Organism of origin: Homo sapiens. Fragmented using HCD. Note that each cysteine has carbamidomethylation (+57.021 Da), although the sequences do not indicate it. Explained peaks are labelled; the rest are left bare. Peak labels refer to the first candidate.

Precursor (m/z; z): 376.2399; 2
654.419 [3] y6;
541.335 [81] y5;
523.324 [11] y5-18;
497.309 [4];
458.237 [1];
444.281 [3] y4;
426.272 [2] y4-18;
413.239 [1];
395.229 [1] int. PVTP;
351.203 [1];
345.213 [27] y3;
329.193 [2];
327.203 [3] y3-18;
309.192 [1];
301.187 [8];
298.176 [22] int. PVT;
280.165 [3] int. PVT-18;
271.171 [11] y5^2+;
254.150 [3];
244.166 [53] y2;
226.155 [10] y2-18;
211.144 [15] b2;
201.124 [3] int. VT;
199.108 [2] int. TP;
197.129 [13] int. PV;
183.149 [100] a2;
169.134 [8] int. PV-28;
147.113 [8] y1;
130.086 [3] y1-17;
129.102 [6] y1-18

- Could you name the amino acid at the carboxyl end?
  K = lysine.

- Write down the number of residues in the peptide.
  7 amino acid residues.

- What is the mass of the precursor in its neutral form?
  It comes to 750.465 Da, via (m/z − 1.00728) × 2.

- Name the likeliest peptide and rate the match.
  #1 PIPVTPK, probability 99%

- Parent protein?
  Argininosuccinate synthase (ASS1, P00966), residues 170 to 176.

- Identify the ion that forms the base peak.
  m/z 183.149: a2, the first 2 residues (PI), charge 1+, minus CO.

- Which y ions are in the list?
  y1, y2, y3, y4, y5 and y6.

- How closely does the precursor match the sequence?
  The computed m/z is 376.2393; the error is therefore +1.7 ppm.